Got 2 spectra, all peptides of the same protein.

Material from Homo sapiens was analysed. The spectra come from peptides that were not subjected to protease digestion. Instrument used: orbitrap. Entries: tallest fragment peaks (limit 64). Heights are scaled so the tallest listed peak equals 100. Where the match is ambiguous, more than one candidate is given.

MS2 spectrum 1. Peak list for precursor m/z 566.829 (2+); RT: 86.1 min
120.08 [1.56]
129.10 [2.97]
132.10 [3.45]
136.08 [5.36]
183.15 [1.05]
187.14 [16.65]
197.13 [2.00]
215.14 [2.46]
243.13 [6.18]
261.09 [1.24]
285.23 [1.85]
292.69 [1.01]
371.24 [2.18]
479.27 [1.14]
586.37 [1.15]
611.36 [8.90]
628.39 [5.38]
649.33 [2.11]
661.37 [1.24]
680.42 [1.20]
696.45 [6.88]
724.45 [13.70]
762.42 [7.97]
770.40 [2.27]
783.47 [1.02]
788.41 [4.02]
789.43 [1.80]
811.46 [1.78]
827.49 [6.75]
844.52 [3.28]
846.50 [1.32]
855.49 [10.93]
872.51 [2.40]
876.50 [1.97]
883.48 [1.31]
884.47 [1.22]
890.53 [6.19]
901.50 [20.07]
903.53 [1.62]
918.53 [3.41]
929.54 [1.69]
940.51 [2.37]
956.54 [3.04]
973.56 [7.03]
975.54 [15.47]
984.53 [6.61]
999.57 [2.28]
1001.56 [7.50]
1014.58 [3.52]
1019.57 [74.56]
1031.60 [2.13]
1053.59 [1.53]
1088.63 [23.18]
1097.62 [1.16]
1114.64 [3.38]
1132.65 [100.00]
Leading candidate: TIRTRLMEL
Probability correct: 0.99
Interpreted peaks:
mz,ion
132.10,y1
661.37,y5
762.42,y6
918.53,y7
1031.60,y8
215.14,b2
371.24,b3
628.39,b5
872.51,b7
1001.56,b8
243.13,y2-H2O
901.50,y7-NH3
1014.58,y8-NH3
197.13,b2-H2O
611.36,b5-NH3
724.45,b6-NH3
855.49,b7-NH3
984.53,b8-NH3
187.14,a2
844.52,a7
973.56,a8
1132.65,p

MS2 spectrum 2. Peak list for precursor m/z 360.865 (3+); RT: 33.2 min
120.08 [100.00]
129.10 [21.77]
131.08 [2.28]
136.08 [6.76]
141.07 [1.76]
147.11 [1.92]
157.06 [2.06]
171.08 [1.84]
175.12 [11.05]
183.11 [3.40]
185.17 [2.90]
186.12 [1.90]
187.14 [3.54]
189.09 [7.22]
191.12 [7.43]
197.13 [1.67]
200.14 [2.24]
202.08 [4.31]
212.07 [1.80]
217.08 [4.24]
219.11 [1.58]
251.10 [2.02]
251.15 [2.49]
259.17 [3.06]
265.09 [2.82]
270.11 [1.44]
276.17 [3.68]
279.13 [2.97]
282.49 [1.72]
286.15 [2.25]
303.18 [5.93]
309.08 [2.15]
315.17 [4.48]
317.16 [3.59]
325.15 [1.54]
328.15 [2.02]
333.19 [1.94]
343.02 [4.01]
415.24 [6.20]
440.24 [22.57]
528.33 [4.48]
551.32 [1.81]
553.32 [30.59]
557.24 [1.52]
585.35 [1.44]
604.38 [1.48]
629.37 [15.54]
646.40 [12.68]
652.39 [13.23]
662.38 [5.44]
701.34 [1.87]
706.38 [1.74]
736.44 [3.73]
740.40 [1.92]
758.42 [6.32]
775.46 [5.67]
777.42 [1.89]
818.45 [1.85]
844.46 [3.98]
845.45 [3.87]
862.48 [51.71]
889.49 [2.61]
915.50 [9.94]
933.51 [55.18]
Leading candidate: FASETIRTR
Probability correct: 0.99
Interpreted peaks:
mz,ion
175.12,y1
276.17,y2
646.40,y5
862.48,y7
933.51,y8
219.11,b2
415.24,y3-NH3
528.33,y4-NH3
629.37,y5-NH3
758.42,y6-NH3
844.46,y7-H2O
845.45,y7-NH3
915.50,y8-H2O
191.12,a2
189.09,SE-CO internal
217.08,SE internal
120.08,imm. F

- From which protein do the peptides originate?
  Spectrin alpha chain, non-erythrocytic 1 (SPTAN1, Q13813).